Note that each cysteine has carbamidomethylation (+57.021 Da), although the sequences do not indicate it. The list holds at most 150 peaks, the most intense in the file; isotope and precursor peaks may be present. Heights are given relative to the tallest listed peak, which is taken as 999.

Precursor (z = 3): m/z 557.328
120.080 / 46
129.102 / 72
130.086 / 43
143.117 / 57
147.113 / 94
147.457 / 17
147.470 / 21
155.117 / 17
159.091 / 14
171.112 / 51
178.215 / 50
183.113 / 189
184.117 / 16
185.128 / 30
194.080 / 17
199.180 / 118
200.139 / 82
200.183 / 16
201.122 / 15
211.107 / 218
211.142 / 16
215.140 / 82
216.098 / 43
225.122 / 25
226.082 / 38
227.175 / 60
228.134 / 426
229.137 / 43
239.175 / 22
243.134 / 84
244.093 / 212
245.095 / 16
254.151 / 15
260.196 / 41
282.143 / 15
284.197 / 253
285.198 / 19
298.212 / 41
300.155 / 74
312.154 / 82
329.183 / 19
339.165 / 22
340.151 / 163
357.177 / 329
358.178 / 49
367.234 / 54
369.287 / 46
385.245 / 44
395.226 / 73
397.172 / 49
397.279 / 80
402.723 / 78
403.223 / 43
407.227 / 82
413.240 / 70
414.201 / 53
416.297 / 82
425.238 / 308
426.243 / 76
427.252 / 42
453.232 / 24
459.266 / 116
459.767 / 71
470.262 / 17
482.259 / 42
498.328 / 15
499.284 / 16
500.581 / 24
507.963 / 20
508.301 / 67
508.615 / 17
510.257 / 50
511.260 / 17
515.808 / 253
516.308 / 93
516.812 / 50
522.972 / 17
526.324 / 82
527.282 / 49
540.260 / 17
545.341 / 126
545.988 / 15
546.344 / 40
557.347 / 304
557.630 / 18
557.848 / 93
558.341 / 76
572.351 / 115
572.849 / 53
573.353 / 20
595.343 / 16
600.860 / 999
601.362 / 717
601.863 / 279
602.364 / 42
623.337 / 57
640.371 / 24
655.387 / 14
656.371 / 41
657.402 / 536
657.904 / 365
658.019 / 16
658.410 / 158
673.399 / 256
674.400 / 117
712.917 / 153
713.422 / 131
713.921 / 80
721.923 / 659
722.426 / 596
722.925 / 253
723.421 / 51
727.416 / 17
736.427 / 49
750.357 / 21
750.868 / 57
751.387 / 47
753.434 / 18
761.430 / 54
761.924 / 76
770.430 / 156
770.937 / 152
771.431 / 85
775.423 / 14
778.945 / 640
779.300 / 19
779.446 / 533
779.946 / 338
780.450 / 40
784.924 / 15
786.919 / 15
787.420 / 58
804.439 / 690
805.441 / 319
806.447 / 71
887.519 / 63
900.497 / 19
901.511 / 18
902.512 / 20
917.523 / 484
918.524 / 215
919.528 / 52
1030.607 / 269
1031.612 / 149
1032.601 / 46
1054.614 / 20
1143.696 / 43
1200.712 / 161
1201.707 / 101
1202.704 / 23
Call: LNELGLLIMQERIK
Confidence: 99%
Modifications: none | Matched intensity: 85% | Bonds covered: 13 of 13 | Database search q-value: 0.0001 | Order not fixed by the main ion series: none
Identified fragments:
y1-H2O 129.102
y1-NH3 130.086
internal LG-CO 143.117
y1 147.113
internal LG 171.112
internal LL-CO 199.180
a2 200.139
internal LL-CO iso1 200.183
b2-NH3 211.107
internal EL-CO 215.140
internal NE-CO 216.098
internal EL-H2O 225.122
internal NE-H2O 226.082
internal LL 227.175
b2 228.134
b2 iso1 229.137
internal EL 243.134
internal NE 244.093
internal NE iso1 245.095
y2 260.196
internal ELG-H2O 282.143
internal LGL 284.197
internal LGL iso1 285.198
internal ELG 300.155
a3 329.183
b3-H2O 339.165
b3-NH3 340.151
b3 357.177
b3 iso1 358.178
internal LGLL 397.279
y6²⁺ 402.723
y6²⁺ iso1 403.223
internal ELGL 413.240
internal NELG 414.201
y3 416.297
b4-NH3 453.232
y7²⁺ 459.266
y7²⁺ iso1 459.767
b4 470.262
a5 499.284
b5-NH3 510.257
b5-NH3 iso1 511.260
y8²⁺ 515.808
y8²⁺ iso1 516.308
y8²⁺ iso2 516.812
b5 527.282
y4 545.341
y4 iso1 546.344
y9²⁺ 572.351
y9²⁺ iso1 572.849
y9²⁺ iso2 573.353
y10²⁺ 600.860
y10²⁺ iso1 601.362
y10²⁺ iso2 601.863
y10²⁺ iso3 602.364
b6-NH3 623.337
b6 640.371
y5-H2O 655.387
y5-NH3 656.371
y11²⁺ 657.402
y11²⁺ iso1 657.904
y11²⁺ iso2 658.410
y5 673.399
y5 iso1 674.400
y12-H2O²⁺ 712.917
y12-H2O²⁺ iso1 713.422
y12-H2O²⁺ iso2 713.921
y12²⁺ 721.923
y12²⁺ iso1 722.426
y12²⁺ iso2 722.925
y12²⁺ iso3 723.421
b7-NH3 736.427
y13-NH3²⁺ 770.430
y13-NH3²⁺ iso1 770.937
y13-NH3²⁺ iso2 771.431
y13²⁺ 778.945
y13²⁺ iso1 779.446
y13²⁺ iso2 779.946
y13²⁺ iso3 780.450
y6-NH3 787.420
y6 804.439
y6 iso1 805.441
y6 iso2 806.447
y7-NH3 900.497
y7-NH3 iso1 901.511
y7-NH3 iso2 902.512
y7 917.523
y7 iso1 918.524
y7 iso2 919.528
y8 1030.607
y8 iso1 1031.612
y8 iso2 1032.601
y9 1143.696
y10 1200.712
y10 iso1 1201.707
y10 iso2 1202.704

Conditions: Sample conditions: run type: standard; material: synthetic tryptic peptide pool. Spectra were recorded on Orbitrap Fusion ETD using HCD fragmentation. Material: synthetic peptides.